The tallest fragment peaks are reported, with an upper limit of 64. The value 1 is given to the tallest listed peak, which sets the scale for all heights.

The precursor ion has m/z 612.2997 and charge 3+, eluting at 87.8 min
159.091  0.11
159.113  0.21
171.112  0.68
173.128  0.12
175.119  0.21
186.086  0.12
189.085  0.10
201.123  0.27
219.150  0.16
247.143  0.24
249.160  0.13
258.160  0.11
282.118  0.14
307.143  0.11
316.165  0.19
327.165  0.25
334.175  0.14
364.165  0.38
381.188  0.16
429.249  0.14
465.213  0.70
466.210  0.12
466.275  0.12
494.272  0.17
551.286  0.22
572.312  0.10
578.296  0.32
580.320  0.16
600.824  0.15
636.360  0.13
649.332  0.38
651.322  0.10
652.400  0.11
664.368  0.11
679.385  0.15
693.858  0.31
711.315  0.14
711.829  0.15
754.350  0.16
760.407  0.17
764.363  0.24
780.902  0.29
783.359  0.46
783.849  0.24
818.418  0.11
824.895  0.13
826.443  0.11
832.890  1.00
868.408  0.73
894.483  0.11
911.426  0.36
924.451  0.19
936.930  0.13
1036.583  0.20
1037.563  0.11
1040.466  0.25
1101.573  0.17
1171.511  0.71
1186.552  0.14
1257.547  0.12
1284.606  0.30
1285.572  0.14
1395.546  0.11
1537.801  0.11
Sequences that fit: {"VAVGSHIMEFDALTGC[Carbamidomethyl]K": "99%"}
Molecular formula: C79H127N21O25S2 | Calculated monoisotopic mass: 1833.8753 Da | Explained intensity: 54% | Cleavages seen: 13 of 16 | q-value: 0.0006 | Specificity: one end was not made by the enzyme
Peak assignments: 171.112 = b2 | 282.118 = GSH internal | 307.143 = y2 | 316.165 = y6-H2O(2+) | 364.165 = y3 | 381.188 = VGSH internal | 465.213 = y4 | 551.286 = b6 | 578.296 = y5 | 649.332 = y6 | 664.368 = b7 | 764.363 = y7 | 783.359 = y14(2+) | 832.890 = y15(2+) | 868.408 = y16(2+) | 911.426 = y8 | 924.451 = b9 | 1040.466 = y9 | 1171.511 = y10 | 1186.552 = b11 | 1284.606 = y11

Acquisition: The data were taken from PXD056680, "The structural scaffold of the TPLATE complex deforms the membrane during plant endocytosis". In terms of species, the sample is from Arabidopsis thaliana. The digestion used trypsin.